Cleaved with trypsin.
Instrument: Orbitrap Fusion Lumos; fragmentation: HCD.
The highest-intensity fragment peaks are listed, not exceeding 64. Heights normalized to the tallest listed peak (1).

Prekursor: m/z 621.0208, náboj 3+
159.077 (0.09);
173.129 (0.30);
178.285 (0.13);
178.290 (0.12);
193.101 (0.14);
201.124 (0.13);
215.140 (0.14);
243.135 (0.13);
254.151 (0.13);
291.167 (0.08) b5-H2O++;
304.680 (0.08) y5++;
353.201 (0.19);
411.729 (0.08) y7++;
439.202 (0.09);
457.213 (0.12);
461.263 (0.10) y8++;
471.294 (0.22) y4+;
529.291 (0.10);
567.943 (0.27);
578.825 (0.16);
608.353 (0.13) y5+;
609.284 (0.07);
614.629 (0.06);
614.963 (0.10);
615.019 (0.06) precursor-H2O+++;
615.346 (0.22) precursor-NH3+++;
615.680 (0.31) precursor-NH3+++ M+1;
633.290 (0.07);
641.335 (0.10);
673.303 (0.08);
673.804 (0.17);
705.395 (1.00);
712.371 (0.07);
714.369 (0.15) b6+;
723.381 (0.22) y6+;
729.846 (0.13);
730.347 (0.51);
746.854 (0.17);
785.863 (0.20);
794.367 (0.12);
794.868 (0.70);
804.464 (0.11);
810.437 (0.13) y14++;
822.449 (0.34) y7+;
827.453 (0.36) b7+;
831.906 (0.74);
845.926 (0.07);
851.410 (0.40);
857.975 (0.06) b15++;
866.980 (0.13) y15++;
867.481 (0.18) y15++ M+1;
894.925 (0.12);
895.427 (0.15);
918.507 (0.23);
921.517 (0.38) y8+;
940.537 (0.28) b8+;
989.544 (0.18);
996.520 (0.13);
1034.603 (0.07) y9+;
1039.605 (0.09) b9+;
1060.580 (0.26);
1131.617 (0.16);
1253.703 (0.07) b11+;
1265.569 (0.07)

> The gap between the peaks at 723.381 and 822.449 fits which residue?
That is a gap of 99.068, so it matches valine (V) (residue mass 99.068).

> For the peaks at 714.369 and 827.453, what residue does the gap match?
The match is leucine or isoleucine (L/I): gap 113.084, residue mass 113.084.

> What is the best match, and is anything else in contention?
KLDELDLIVVDHPQVK (confident, 99%)

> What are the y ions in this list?
y4, y5, y6, y7, y8, y9, y14 and y15.

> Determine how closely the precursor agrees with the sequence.
The theoretical value, m/z 621.0192, yields a relative error of +2.6 ppm.